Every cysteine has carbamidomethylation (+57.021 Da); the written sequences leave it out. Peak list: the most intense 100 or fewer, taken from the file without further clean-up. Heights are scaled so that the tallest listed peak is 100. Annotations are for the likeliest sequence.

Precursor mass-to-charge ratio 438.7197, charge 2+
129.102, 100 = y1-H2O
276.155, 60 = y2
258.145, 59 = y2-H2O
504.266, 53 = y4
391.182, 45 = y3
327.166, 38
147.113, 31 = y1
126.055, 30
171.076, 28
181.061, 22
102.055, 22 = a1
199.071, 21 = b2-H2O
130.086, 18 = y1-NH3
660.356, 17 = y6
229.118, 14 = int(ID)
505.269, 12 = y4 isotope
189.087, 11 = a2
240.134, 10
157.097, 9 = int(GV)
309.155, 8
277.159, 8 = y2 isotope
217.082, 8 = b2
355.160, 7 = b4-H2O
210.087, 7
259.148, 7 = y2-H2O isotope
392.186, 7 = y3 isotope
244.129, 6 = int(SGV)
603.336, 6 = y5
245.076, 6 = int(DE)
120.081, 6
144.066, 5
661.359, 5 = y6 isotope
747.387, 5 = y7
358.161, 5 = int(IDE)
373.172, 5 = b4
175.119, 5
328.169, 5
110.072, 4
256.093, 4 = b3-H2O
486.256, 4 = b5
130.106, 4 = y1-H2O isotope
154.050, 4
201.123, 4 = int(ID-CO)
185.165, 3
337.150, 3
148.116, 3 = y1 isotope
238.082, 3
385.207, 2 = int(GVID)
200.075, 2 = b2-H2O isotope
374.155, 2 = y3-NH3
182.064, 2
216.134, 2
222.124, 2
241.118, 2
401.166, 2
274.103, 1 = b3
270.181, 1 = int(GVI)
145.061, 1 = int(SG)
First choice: ESGVIDEK
Chance of being right: 0.99
Modified residues: none
Calculated mass: 875.4236 Da
Share of listed intensity explained: 75%
Bonds covered: 7 of 7
Protein match: ATP synthase subunit beta (atpD, Q31KS4)
Position in protein: 208-215
Organism: Synechococcus elongatus
Precursor neutral mass: 875.425 Da
Residues the ladder does not order: none

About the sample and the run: Sampled organism(s): Synechococcus elongatus PCC 7942 = FACHB-805. Cleavage enzyme: trypsin. MS used: Q Exactive.